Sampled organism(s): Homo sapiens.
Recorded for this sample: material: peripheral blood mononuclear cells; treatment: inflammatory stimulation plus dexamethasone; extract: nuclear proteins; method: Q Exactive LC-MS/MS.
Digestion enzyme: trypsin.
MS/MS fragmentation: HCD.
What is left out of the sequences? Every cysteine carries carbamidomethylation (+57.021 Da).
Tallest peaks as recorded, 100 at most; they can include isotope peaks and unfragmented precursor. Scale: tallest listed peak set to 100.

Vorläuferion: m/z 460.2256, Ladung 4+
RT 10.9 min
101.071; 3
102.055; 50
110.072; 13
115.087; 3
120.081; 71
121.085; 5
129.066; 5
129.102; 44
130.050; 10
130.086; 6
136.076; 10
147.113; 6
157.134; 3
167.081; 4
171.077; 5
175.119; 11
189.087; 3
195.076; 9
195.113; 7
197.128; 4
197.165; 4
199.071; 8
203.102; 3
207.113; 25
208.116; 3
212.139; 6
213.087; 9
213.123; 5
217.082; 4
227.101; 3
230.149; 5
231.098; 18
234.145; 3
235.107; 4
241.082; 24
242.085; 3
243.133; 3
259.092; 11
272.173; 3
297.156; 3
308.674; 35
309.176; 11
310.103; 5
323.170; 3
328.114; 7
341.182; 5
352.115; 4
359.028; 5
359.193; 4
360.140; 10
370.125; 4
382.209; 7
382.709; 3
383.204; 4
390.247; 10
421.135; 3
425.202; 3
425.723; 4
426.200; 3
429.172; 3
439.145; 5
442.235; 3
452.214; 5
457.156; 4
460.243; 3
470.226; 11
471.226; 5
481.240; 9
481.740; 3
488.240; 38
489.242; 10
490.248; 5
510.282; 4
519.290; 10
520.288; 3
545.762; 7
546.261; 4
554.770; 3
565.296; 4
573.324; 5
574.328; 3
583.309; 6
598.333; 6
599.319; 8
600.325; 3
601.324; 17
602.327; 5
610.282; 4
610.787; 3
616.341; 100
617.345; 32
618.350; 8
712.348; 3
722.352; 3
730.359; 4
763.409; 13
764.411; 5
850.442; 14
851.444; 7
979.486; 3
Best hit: KTEELEEESFPERSK
Chance of being right: 99%
Chemical formula: C78H124N20O31
Precursor mass error: -0.5 ppm
Order not shown by the fragments: K1-T2
Ions assigned: 147.113 y1; 234.145 y2; 390.247 y3; 519.290 y4; 616.341 y5; 308.674 y5++; 763.409 y6; 382.209 y6++; 850.442 y7; 425.723 y7++; 979.486 y8; 554.770 y9++; 230.149 b2; 359.193 b3; 488.240 b4; 601.324 b5; 730.359 b6; 129.102 y1-H2O; 130.086 y1-NH3; 598.333 y5-H2O; 599.319 y5-NH3; 481.240 y8-H2O++; 545.762 y9-H2O++; 610.282 y10-H2O++; 212.139 b2-H2O; 213.123 b2-NH3; 341.182 b3-H2O; 470.226 b4-H2O; 583.309 b5-H2O; 712.348 b6-H2O; 460.243 a4; 573.324 a5; 189.087 internal-ES-CO; 199.071 internal-ES-H2O; 203.102 internal-TE-CO; 207.113 internal-SF-CO; 213.087 internal-TE-H2O; 217.082 internal-ES; 227.101 internal-PE; 231.098 internal-TE; 235.107 internal-SF; 241.082 internal-EE-H2O; 243.133 internal-EL; 259.092 internal-EE; 360.140 internal-TEE; 383.204 internal-PER; 102.055 imm. E; 120.081 imm. F; 121.085 imm. F isotope; 208.116 internal-SF-CO isotope; 242.085 internal-EE-H2O isotope; 309.176 y5++ isotope; 382.709 y6++ isotope; 471.226 b4-H2O isotope; 481.740 y8-H2O++ isotope; 489.242 b4 isotope; 490.248 b4 2nd isotope; 546.261 y9-H2O++ isotope; 574.328 a5 isotope; 600.325 y5-NH3 isotope; 602.327 b5 isotope; 610.787 y10-H2O++ isotope; 617.345 y5 isotope; 618.350 y5 2nd isotope; 764.411 y6 isotope; 851.444 y7 isotope